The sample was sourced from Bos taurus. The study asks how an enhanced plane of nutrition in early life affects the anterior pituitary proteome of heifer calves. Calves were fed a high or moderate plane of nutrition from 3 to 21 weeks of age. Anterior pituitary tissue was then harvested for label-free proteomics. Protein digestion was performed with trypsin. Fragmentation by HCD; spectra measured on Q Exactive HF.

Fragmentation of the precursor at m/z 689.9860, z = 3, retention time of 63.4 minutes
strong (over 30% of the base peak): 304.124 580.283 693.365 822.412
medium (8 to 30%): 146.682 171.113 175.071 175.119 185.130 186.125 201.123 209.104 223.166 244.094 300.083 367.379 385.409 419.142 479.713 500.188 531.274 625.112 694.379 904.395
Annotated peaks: y1 175.12, y5 580.28, y6 693.37, y7 822.41, b4 419.14, b8 904.40, b3-H2O 300.08, a2 175.07, internal-TV 201.12, internal-DQ 244.09
Best hit: DSDTVKEEVDQELSNGFR
How sure: probable, 90%
Could also be: -
Modified residues: none
Theoretical neutral mass: 2066.9393 Da
Precursor error: -1.5 ppm
Matched intensity: 61%
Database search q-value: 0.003
From protein: Torsin-1A-interacting protein 1 (TOR1AIP1, F1N4E5)
Protein positions: 470-487
Species: Bos taurus
Residues whose order the peaks leave open: D1-T4, V5-E8, V9-Q11, S14-F17